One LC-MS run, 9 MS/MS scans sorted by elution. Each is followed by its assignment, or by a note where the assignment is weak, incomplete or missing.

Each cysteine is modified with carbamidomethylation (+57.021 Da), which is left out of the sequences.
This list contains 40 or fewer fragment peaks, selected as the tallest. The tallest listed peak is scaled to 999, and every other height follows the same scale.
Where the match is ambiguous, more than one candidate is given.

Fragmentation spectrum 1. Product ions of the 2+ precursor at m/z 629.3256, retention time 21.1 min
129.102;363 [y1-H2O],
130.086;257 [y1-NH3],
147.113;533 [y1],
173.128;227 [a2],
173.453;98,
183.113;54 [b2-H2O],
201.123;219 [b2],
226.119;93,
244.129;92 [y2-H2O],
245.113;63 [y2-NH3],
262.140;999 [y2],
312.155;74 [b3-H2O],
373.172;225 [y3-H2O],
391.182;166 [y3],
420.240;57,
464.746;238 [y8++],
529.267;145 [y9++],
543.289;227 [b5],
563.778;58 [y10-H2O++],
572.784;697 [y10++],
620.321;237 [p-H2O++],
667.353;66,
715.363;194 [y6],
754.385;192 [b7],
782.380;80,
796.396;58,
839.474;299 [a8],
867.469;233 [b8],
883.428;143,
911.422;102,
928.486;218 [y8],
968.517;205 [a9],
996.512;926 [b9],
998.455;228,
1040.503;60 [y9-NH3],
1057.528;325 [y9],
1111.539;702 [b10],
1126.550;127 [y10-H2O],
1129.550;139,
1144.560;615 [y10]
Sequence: ISEGRPNIEDK (confident)
Molecular formula: C52H88N16O20; Share of listed intensity explained: 89%; Precursor neutral mass: 1256.637 Da; Order taken from the database: G4-R5, P6-N7

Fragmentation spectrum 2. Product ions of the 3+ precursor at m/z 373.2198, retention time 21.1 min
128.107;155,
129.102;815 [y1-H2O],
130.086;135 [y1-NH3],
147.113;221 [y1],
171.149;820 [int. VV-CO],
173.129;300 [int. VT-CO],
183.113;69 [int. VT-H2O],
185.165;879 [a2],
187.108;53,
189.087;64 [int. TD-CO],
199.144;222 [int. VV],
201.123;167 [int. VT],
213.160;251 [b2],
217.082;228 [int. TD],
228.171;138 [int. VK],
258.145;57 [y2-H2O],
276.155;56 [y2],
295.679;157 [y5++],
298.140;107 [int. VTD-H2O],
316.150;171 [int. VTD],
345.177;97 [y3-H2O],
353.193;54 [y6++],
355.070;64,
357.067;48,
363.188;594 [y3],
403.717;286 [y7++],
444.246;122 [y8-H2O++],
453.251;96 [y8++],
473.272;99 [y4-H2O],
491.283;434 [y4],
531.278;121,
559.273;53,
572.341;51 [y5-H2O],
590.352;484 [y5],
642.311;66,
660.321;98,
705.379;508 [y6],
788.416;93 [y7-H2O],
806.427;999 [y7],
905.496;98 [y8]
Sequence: IVVTDVKSEK (confident)
Molecular formula: C49H88N12O17; Share of listed intensity explained: 93%; Precursor neutral mass: 1116.638 Da; Order taken from the database: I1-V2

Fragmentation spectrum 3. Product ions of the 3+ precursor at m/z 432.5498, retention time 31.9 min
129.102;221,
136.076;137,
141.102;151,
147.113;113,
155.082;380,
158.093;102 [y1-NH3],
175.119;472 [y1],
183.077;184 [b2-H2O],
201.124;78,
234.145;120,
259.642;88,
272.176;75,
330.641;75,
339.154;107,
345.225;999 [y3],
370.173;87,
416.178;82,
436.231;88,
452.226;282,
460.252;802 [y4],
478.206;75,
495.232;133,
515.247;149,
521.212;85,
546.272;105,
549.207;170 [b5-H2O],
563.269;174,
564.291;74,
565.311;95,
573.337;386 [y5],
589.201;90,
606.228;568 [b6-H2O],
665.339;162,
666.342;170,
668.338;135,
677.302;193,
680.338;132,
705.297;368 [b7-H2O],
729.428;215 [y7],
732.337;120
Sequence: EADNHGVLDGIR (fairly confident)
Molecular formula: C53H86N18O20; Share of listed intensity explained: 52%; Precursor neutral mass: 1294.628 Da; Order taken from the database: E1-H5, G6-V7, G10-I11
Looks chimeric with: KGDDVITQNFR (3+), giving b4 416.178, y3 436.231, b5 515.247, y4 564.291, y5 665.339

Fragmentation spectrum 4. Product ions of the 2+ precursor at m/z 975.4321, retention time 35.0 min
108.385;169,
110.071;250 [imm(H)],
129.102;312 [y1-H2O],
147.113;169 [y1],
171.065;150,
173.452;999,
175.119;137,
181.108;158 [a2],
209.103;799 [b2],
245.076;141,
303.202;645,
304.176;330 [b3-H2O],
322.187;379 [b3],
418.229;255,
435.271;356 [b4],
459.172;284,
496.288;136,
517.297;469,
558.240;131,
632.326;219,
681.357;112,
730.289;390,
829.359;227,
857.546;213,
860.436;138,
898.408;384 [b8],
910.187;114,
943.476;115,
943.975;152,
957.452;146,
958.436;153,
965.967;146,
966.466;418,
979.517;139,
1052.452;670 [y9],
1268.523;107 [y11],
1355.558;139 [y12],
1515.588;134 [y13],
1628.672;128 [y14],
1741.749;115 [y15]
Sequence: HAIICSTDPNEESDFSK (fairly confident)
Molecular formula: C81H124N22O32S; Share of listed intensity explained: 42%; Precursor neutral mass: 1948.850 Da; Order taken from the database: H1-A2, T7-D8, P9-S16

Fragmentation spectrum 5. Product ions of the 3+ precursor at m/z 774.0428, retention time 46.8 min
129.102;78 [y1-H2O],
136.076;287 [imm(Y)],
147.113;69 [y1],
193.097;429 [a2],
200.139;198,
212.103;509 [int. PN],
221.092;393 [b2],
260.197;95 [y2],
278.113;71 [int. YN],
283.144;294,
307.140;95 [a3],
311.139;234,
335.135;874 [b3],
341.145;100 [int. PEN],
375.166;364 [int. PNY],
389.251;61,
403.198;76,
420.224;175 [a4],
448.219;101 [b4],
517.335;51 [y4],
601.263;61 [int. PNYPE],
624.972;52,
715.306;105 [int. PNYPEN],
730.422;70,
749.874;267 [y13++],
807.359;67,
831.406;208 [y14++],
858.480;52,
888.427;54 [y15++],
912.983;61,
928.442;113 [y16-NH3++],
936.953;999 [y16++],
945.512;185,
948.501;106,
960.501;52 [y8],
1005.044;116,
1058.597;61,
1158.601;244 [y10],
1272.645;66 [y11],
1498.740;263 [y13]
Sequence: GYNIPNYPENPTNEAEKEIK (confident)
Molecular formula: C102H154N26O36; Share of listed intensity explained: 79%; Precursor neutral mass: 2319.107 Da; Order taken from the database: G1-Y2, P8-E9, P11-T12, N13-E16, K17-E18
Looks chimeric with: YFIANHAIETTLSQNQVNKK (3+), giving b2 311.139, y3 389.251, y6 730.422, y7 858.480, y8 945.512, y9 1058.597

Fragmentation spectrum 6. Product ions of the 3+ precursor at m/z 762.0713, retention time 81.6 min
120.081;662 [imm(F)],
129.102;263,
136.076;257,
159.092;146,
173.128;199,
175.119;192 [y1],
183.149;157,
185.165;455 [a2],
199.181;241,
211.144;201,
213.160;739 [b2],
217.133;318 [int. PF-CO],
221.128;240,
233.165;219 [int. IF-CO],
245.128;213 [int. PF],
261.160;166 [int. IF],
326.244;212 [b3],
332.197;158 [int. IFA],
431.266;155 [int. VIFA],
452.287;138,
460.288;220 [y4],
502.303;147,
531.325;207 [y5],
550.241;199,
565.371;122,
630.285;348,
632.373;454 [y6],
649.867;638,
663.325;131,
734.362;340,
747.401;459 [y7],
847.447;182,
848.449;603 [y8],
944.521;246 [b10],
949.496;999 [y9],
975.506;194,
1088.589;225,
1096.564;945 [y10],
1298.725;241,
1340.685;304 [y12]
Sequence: IVIFAAGTGNPFFTTDTAATLR (confident)
Molecular formula: C105H162N26O31; Share of listed intensity explained: 63%; Precursor neutral mass: 2283.192 Da; Order taken from the database: I1-V2, F4-N10, P11-F12, A19-L21

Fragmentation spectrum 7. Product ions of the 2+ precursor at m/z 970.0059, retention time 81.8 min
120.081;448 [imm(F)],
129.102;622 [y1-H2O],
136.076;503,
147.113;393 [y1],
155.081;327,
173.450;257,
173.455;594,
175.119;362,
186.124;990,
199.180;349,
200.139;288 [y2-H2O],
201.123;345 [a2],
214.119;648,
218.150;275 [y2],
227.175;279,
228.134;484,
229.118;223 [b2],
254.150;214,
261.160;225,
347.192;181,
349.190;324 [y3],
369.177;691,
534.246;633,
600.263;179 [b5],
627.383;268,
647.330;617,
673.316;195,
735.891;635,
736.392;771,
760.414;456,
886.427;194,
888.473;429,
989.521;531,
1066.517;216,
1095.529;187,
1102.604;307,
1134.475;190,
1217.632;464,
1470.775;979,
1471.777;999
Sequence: DLQNEQFIKDLFVMAK (fairly confident)
Molecular formula: C88H139N21O26S; Share of listed intensity explained: 18%; Precursor neutral mass: 1937.997 Da; Order taken from the database: D1-L2, Q3-E5, Q6-V13

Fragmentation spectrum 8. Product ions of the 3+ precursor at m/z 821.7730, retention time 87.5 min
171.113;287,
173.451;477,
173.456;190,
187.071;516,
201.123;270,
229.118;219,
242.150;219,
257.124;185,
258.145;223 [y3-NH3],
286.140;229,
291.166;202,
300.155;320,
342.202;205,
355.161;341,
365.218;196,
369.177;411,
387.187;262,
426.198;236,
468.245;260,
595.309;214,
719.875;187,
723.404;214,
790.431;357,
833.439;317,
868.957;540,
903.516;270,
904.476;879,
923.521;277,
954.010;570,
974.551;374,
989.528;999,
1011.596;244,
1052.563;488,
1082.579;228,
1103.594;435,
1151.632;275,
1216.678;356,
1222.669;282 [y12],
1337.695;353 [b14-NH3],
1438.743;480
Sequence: GNADTIVGGIM[Oxidation]VPIAGVTFVPYAGK (tentative); or GEMQPGITLRDLVNAIPYYAIK picked at isotope +1 (doubtful)
The fragments do not clearly separate these candidates.
Precursor neutral mass: 2462.297 Da
Looks chimeric with: AVDAALEAISEALVSGK (2+), giving b2 171.113, b3 286.140, y3 291.166, y8 790.431, y9 903.516, y10 974.551, y11 1103.594, y12 1216.678

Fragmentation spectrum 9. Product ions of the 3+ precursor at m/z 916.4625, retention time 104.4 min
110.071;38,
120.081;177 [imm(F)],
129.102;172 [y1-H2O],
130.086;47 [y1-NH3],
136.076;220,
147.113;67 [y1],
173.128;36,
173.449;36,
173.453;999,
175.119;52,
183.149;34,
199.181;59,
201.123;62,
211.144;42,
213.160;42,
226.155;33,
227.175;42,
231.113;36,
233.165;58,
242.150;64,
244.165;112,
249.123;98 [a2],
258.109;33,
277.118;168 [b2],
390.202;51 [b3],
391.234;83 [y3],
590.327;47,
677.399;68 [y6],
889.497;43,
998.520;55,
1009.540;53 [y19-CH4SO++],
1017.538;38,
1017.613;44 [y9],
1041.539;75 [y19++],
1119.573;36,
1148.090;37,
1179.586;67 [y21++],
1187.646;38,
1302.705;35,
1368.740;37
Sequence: EFLFESGLM[Oxidation]M[Oxidation]AEDVVNLITGKPFK (fairly confident)
Molecular formula: C125H195N27O38S2; Share of listed intensity explained: 33%; Precursor neutral mass: 2746.366 Da; Order taken from the database: E1-F2, F4-E5, S6-V15, N16-I18, T19-K21, P22-F23

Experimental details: Species listed for the study: Sulfurospirillum multivorans and Sulfurospirillum cavolei NBRC 109482. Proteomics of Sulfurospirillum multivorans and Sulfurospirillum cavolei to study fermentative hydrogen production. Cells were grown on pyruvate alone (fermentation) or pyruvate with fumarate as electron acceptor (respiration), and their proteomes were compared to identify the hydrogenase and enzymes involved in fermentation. Conditions of this sample: material: cells; extract: crude extract, short SDS gel cleanup. The digestion used trypsin. Recorded with HCD fragmentation (instrument: Orbitrap Fusion).